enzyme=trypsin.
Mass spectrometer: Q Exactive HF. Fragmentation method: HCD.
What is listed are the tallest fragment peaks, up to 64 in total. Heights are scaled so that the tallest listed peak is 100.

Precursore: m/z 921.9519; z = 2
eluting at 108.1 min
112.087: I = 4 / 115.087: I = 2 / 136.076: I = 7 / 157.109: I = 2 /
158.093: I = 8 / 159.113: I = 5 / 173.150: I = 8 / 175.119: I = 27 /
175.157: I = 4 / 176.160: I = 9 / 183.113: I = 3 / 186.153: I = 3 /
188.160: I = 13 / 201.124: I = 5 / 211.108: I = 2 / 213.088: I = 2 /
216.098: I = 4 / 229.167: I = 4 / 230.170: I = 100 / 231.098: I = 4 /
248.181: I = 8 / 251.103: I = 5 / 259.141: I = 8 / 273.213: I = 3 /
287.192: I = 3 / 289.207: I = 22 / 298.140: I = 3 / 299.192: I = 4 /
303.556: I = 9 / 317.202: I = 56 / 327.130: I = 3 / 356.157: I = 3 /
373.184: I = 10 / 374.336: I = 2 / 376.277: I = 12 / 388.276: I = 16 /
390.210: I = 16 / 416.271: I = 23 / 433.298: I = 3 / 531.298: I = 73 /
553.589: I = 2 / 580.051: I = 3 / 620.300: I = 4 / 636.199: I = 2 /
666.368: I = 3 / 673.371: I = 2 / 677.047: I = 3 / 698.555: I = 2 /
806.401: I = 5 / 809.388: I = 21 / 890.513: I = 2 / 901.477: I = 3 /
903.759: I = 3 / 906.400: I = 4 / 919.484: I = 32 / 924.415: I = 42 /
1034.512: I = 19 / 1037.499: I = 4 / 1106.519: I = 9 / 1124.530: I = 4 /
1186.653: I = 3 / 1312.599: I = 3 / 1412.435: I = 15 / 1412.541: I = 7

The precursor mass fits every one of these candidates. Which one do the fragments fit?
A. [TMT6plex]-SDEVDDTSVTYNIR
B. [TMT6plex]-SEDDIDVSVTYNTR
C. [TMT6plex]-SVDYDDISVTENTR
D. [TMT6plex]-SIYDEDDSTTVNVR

Pick C, [TMT6plex]-SVDYDDISVTENTR. Matched fragment ions of the b and y series: 3 for A, 3 for B, 14 for C and 2 for D.

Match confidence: 99%
Fragment ions: 112.087 Imm-R-17, 136.076 Imm-Y, 157.109 y1-18, 158.093 y1-17, 175.119 y1, 183.113 internal IS-18, 201.124 internal IS, 213.088 internal TE-18, 216.098 internal NT, 230.170 intact tag, 231.098 internal TE, 259.141 y2-17, 289.207 a1, 317.202 b1, 373.184 y3-17, 388.276 a2, 390.210 y3, 416.271 b2, 531.298 b3, 620.300 y5, 806.401 y7, 809.388 b5, 901.477 y8-18, 906.400 b6-18, 919.484 y8, 924.415 b6, 1034.512 y9, 1037.499 b7, 1106.519 b8-18, 1124.530 b8, 1312.599 y11